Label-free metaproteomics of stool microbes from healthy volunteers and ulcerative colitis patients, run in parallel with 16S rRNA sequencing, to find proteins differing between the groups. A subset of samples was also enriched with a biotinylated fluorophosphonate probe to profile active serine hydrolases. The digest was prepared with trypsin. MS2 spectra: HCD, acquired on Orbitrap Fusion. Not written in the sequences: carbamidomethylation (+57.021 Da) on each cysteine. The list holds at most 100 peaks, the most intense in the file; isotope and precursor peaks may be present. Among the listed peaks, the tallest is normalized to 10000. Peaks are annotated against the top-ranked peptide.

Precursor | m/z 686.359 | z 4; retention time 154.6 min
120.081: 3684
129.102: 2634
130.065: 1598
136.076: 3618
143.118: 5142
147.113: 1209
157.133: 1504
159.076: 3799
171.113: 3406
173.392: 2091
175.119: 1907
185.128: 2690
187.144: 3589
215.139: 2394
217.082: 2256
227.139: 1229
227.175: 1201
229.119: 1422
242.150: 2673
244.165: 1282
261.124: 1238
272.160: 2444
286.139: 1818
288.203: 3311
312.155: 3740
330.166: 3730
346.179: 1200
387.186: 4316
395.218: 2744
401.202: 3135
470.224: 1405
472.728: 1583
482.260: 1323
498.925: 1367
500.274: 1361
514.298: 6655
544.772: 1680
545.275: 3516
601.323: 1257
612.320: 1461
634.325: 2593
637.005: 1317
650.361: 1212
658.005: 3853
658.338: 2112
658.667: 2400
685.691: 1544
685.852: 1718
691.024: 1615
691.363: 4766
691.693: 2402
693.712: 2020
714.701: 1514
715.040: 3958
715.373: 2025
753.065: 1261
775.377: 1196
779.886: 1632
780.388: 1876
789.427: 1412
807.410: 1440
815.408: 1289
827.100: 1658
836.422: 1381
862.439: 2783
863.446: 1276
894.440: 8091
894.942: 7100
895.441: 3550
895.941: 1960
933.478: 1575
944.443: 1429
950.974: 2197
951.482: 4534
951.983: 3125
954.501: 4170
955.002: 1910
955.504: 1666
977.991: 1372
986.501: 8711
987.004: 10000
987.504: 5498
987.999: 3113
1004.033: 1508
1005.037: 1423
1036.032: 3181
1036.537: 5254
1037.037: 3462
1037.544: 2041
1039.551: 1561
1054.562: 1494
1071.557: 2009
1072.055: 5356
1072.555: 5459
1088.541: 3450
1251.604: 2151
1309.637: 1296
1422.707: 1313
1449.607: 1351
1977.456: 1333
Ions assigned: y1 +R = 175.119, y2 +L = 288.203, y4 +PE = 514.298, y6 +M[+15.9949]K = 789.427, y6²⁺ = 395.218, y9 +PSD = 1088.541, y9²⁺ = 544.772, y10 +Y = 1251.604, y13²⁺ +HGI = 779.886, y14²⁺ +A = 815.408, y16²⁺ +GT = 894.440, y17²⁺ +I = 950.974, y17³⁺ = 634.325, y18²⁺ +A = 986.501, y18³⁺ = 658.005, y19²⁺ +V = 1036.032, y19³⁺ = 691.024, y20²⁺ +A = 1071.557, y20³⁺ = 714.701, b2 +TG = 159.076, b3 +I = 272.160, b4 +D = 387.186, b6 +TL = 601.323, y16-CH4SO²⁺ = 862.439, y18-CH4SO²⁺ = 954.501, y18-NH3²⁺ = 977.991, y19-CH4SO²⁺ = 1004.033, y20-CH4SO²⁺ = 1039.551, b5-H2O = 470.224, a3 = 244.165, int(AVA) = 242.150, int(GID) = 286.139, int(IDT-H2O) = 312.155, int(IDT) = 330.166, int(DTLA) = 401.202, Imm-Y = 136.076, y18³⁺ M+1 = 658.338, y18³⁺ M+2 = 658.667, y13²⁺ M+1 = 780.388, y16²⁺ M+1 = 894.942, y16²⁺ M+2 = 895.441, y16²⁺ M+3 = 895.941, y17²⁺ M+1 = 951.482, y17²⁺ M+2 = 951.983, y18-CH4SO²⁺ M+1 = 955.002, y18-CH4SO²⁺ M+2 = 955.504, y18²⁺ M+1 = 987.004, y18²⁺ M+2 = 987.504, y18²⁺ M+3 = 987.999, y19²⁺ M+1 = 1036.537, y19²⁺ M+2 = 1037.037, y19²⁺ M+3 = 1037.544
Top hit: TGIDTLAVAIGTAHGIYPSDM[+15.9949]KPELR
Confidence: 99%
Modifications: oxidation on M21; Calculated mass: 2741.4058 Da; Backbone bonds with an ion: 16 of 25; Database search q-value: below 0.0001; Neutral mass: 2741.407 Da; Order taken from the database: T1-G2, T5-L6, G11-T12, H14-I16, P18-D20, M21-K22, P23-E24